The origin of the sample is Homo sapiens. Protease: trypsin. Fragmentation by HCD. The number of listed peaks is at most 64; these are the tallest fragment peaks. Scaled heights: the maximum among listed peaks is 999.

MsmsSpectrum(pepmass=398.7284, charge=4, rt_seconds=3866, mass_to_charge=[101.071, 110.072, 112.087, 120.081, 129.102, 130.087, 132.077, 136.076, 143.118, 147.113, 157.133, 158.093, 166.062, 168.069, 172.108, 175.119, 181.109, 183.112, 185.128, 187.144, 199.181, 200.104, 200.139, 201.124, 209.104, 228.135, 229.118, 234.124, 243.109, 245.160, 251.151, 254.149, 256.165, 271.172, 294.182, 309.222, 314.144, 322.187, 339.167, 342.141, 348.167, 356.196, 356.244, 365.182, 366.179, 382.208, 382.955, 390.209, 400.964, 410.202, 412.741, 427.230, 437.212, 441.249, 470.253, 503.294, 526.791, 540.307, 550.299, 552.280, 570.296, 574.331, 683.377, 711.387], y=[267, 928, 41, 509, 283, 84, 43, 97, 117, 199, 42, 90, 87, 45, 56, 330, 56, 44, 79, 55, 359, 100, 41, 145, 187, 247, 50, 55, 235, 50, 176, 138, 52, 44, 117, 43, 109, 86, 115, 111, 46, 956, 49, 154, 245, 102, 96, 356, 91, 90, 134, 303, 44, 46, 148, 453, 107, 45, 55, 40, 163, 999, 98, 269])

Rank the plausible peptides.
LNQALLDLHALGSAR
Probability correct: 99%

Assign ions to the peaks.
mz,ion
101.071,imm(Q)
110.072,imm(H)
112.087,imm(R-NH3)
157.133,internal AL-CO
158.093,y1-NH3
172.108,internal QA-CO
175.119,y1
181.109,internal HA-CO
185.128,internal AL
200.104,internal QA
200.139,a2
201.124,internal LD-CO
209.104,internal HA
228.135,b2
229.118,internal LD
243.109,internal NQ
251.151,internal LH
314.144,internal NQA
322.187,internal LHA
339.167,b3-NH3
356.196,b3
366.179,internal DLH
390.209,y4
410.202,b4-NH3
412.741,y8++
427.230,b4
437.212,internal DLHA
470.253,y9++
503.294,y5
526.791,y10++
574.331,y6
711.387,y7

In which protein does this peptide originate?
Ferritin light chain (FTL, P02792), residues 107 to 121.

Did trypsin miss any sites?
Missed cleavages: none.

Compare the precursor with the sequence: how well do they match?
Compared with the calculated m/z (398.7283), the error amounts to +0.2 ppm.

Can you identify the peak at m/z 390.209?
The peak at m/z 390.209 is y4: the last 4 residues (GSAR), charge 1+.